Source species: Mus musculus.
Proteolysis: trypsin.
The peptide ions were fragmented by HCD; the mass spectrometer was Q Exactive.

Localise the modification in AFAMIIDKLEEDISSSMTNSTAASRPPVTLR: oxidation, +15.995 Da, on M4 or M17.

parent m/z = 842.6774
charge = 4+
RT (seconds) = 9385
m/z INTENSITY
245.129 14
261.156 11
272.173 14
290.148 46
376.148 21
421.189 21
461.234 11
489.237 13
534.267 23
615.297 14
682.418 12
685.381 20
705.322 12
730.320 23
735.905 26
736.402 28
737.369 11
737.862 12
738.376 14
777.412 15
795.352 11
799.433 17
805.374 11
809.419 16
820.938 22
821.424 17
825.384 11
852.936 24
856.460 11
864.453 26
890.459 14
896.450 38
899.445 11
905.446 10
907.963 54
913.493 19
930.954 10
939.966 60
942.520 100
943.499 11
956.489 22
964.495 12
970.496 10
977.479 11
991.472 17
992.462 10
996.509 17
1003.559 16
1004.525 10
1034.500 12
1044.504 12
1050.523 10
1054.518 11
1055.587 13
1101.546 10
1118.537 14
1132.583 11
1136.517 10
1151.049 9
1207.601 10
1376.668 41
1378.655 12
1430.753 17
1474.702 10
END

Agreement with y17^2 at 896.450, y18^2 at 939.966 and b12 at 1376.668 is found for M17 but not for M4. The modified site is M17, giving AFAMIIDKLEEDISSSM[Oxidation]TNSTAASRPPVTLR.

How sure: very high, 99%
What each peak is:
682.42: y6
685.38: y13^2
735.91: y14^2
809.42: y15^2
852.94: y16^2
896.45: y17^2
939.97: y18^2
996.51: y19^2
1118.54: y21^2
1050.52: y29^3
290.15: b3
421.19: b4
534.27: b5
1003.56: b9
1376.67: b12
820.94: y16-64^2
864.45: y17-64^2
907.96: y18-64^2
930.95: y18-18^2
736.40: y14^2 isotope